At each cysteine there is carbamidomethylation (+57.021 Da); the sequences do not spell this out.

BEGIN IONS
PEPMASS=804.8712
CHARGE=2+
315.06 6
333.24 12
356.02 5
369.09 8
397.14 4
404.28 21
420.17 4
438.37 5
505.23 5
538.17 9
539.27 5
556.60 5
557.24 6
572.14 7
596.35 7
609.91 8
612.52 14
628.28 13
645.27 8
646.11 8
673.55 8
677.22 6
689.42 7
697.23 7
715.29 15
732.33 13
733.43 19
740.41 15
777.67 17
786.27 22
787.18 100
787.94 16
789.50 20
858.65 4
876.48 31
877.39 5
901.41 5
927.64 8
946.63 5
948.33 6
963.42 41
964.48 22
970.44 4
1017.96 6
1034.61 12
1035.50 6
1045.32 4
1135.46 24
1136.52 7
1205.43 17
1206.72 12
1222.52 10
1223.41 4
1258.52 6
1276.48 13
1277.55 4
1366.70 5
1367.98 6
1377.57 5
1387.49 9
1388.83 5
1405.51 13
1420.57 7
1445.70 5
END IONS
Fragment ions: 315.06 = y3-H2O | 333.24 = y3 | 369.09 = b4-H2O | 404.28 = y4 | 557.24 = b6-H2O | 628.28 = b7-H2O or y6-NH3 | 645.27 = y6 | 715.29 = b8-H2O or y7-NH3 | 732.33 = y7 | 733.43 = b8 | 789.50 = y8 | 876.48 = y9 | 963.42 = y10 | 1034.61 = y11 | 1035.50 = y11 13C | 1135.46 = y12 | 1136.52 = y12 13C | 1205.43 = b13 | 1222.52 = y13 | 1223.41 = y13 13C | 1258.52 = b14-H2O | 1276.48 = b14 | 1277.55 = b14 13C | 1366.70 = y15 | 1377.57 = a15 | 1387.49 = b15-H2O | 1405.51 = b15 | 1445.70 = b16-NH3
Call: (ac)-AEGSSTASSGSQLAEGK
ID confidence: 0.90
Modifications: acetylation on the N-terminus | Chemical formula: C63H105N19O30 | Precursor mass error: +0.2 ppm | Matched intensity: 48% | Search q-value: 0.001 | Species: Homo sapiens | Observed mass: 1607.728 Da | Residues whose order the peaks leave open: A1-E2, G3-S4, Q12-L13, G16-K17

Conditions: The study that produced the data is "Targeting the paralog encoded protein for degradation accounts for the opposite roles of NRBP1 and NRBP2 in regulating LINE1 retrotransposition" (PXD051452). Species sampled: Homo sapiens. Sample details: strain: MCF-7; material: cells; extract: immunoprecipitate, in-gel trypsin digest. The peptides result from digestion with trypsin. The fragment scans are low resolution (about ±0.5 m/z).